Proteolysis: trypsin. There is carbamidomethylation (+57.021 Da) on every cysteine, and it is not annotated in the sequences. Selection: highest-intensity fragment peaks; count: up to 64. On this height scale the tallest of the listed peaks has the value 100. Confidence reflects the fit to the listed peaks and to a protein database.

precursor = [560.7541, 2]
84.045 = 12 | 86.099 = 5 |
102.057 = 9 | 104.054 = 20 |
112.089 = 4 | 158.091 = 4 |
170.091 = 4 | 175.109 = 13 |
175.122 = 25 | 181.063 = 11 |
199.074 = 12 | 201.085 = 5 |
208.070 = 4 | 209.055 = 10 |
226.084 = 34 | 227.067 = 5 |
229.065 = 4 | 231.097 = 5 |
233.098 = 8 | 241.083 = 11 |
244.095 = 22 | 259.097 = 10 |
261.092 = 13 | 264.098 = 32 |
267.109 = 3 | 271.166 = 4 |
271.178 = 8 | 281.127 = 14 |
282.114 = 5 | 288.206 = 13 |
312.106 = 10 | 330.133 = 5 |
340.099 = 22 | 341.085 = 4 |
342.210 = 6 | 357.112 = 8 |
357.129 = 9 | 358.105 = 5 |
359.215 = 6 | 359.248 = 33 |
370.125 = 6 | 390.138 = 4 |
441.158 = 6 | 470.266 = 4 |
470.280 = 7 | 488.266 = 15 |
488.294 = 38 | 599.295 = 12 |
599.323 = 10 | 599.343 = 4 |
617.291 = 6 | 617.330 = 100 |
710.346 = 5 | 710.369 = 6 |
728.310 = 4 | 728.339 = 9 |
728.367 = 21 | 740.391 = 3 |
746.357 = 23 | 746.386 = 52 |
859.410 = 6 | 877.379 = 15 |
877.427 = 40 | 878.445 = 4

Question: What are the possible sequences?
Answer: ENMEEEALR - confident

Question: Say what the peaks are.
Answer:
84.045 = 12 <immonium E-H2O> | 86.099 = 5 <immonium L/I> |
102.057 = 9 <a1> | 104.054 = 20 <immonium M> |
112.089 = 4 <immonium R-NH3> | 158.091 = 4 <y1-NH3> |
170.091 = 4 <none> | 175.109 = 13 <none> |
175.122 = 25 <y1> | 181.063 = 11 <none> |
199.074 = 12 <none> | 201.085 = 5 <int EA> |
208.070 = 4 <none> | 209.055 = 10 <none> |
226.084 = 34 <b2-H2O> | 227.067 = 5 <b2-NH3> |
229.065 = 4 <none> | 231.097 = 5 <int EE-CO> |
233.098 = 8 <int ME-CO> | 241.083 = 11 <int EE-H2O> |
244.095 = 22 <b2> | 259.097 = 10 <int EE> |
261.092 = 13 <int ME> | 264.098 = 32 <none> |
267.109 = 3 <none> | 271.166 = 4 <none> |
271.178 = 8 <y2-NH3> | 281.127 = 14 <none> |
282.114 = 5 <none> | 288.206 = 13 <y2> |
312.106 = 10 <none> | 330.133 = 5 <int EEA> |
340.099 = 22 <none> | 341.085 = 4 <none> |
342.210 = 6 <y3-NH3> | 357.112 = 8 <none> |
357.129 = 9 <b3-H2O> | 358.105 = 5 <b3-NH3> |
359.215 = 6 <none> | 359.248 = 33 <y3> |
370.125 = 6 <none> | 390.138 = 4 <int MEE> |
441.158 = 6 <none> | 470.266 = 4 <y4-H2O> |
470.280 = 7 <none> | 488.266 = 15 <none> |
488.294 = 38 <y4> | 599.295 = 12 <none> |
599.323 = 10 <y5-H2O> | 599.343 = 4 <none> |
617.291 = 6 <none> | 617.330 = 100 <y5> |
710.346 = 5 <none> | 710.369 = 6 <none> |
728.310 = 4 <none> | 728.339 = 9 <none> |
728.367 = 21 <y6-H2O> | 740.391 = 3 <none> |
746.357 = 23 <y6> | 746.386 = 52 <none> |
859.410 = 6 <y7-H2O> | 877.379 = 15 <none> |
877.427 = 40 <y7> | 878.445 = 4 <y7+i>

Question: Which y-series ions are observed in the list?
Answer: y1, y2, y3, y4, y5, y6 and y7.

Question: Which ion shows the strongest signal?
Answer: At m/z 617.330: y5, corresponding to the last 5 residues (EEALR), charge 1+.

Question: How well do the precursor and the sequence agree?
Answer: With a calculated m/z of 560.7506, the error comes to +6.2 ppm.

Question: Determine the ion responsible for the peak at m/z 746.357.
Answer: What appears at m/z 746.357 is y6, namely the last 6 residues (EEEALR), charge 1+.